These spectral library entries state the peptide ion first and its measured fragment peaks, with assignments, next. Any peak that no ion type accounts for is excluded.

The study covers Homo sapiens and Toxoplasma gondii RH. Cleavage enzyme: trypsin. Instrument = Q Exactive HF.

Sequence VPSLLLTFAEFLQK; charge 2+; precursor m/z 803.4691
```text
1) 120.081;17 [F immonium]
2) 129.103;14 [y1-H2O]
3) 167.082;17 [int PS-H2O]
4) 169.134;23 [a2]
5) 185.092;36 [int PS]
6) 197.129;31 [b2]
7) 201.124;15 [int SL]
8) 227.176;16 [int LL]
9) 242.151;18 [int LQ]
10) 257.161;37 [y2-H2O]
11) 258.145;42 [y2-NH3]
12) 266.150;47 [b3-H2O]
13) 275.172;38 [y2]
14) 280.166;120 [int PSL-H2O]
15) 284.161;60 [b3]
16) 298.177;156 [int PSL]
17) 348.155;34 [int FAE]
18) 369.250;76 [a4]
19) 379.235;50 [b4-H2O]
20) 388.256;79 [y3]
21) 397.245;82 [b4]
22) 411.261;201 [int PSLL]
23) 433.245;16 [int LTFA]
24) 449.206;24 [int TFAE]
25) 461.239;38 [int AEFL]
26) 482.334;74 [a5]
27) 510.325;49 [b5]
28) 524.343;54 [int PSLLL]
29) 535.324;190 [y4]
30) 664.361;150 [y5]
31) 735.405;298 [y6]
32) 882.473;395 [y7]
33) 966.500;61 [y8-NH3]
34) 983.520;917 [y8]
35) 1071.605;98 [b10]
36) 1096.613;1000 [y9]
37) 1209.685;701 [y10]
38) 1322.777;100 [y11]
39) 1409.801;456 [y12]
```
Certainty: almost certain, 99%

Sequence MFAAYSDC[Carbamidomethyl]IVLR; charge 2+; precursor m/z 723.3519
```text
1) 120.081;42 [F immonium]
2) 136.076;50 [Y immonium]
3) 175.119;66 [y1]
4) 251.122;121 [a2]
5) 279.116;84 [b2]
6) 290.151;23 [int FAA]
7) 350.154;106 [b3]
8) 660.391;196 [y5]
9) 775.410;119 [y6]
10) 862.450;612 [y7]
11) 1025.510;807 [y8]
12) 1096.546;724 [y9]
13) 1150.562;83 [y10-NH3]
14) 1167.587;1000 [y10]
```
Certainty: almost certain, 99%

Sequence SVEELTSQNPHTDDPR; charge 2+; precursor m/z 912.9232
```text
1) 159.113;42 [a2]
2) 169.098;28 [b2-H2O]
3) 175.120;73 [y1]
4) 187.108;36 [b2]
5) 241.082;18 [int EE-H2O]
6) 255.145;27 [y2-NH3]
7) 259.093;54 [int EE]
8) 272.172;1000 [y2]
9) 316.151;54 [b3]
10) 354.168;14 [int EEL-H2O]
11) 358.163;17 [int VEE]
12) 372.177;27 [int EEL]
13) 387.198;26 [y3]
14) 417.199;17 [a4]
15) 427.185;32 [b4-H2O]
16) 445.194;155 [b4]
17) 469.169;39 [int HTDD]
18) 540.267;51 [b5-H2O]
19) 558.279;32 [b5]
20) 566.221;204 [int PHTDD]
21) 603.277;48 [y5]
22) 641.313;53 [b6-H2O]
23) 659.319;89 [b6]
24) 728.345;60 [b7-H2O]
25) 740.332;81 [y6]
26) 837.387;798 [y7]
27) 951.429;322 [y8]
28) 1079.487;132 [y9]
29) 1166.516;545 [y10]
30) 1267.578;774 [y11]
31) 1535.648;467 [b14-H2O]
32) 1553.673;966 [b14]
```
Certainty: almost certain, 99%

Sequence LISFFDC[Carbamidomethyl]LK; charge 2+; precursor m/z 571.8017
```text
1) 120.081;62 [F immonium]
2) 129.103;17 [y1-H2O]
3) 147.113;16 [y1]
4) 199.181;144 [a2]
5) 201.124;20 [int IS]
6) 207.113;38 [int SF-CO]
7) 227.176;30 [b2]
8) 235.108;42 [int SF]
9) 260.198;20 [y2]
10) 263.104;49 [int FD]
11) 276.065;13 [int DC[Carbamidomethyl]]
12) 296.196;14 [b3-H2O]
13) 382.179;19 [int SFF]
14) 410.171;16 [int FFD]
15) 420.228;99 [y3]
16) 423.133;50 [int FDC[Carbamidomethyl]]
17) 497.203;71 [int SFFD]
18) 535.259;96 [y4]
19) 682.323;297 [y5]
20) 829.392;165 [y6]
21) 916.424;1000 [y7]
22) 1029.499;107 [y8]
```
Certainty: almost certain, 99%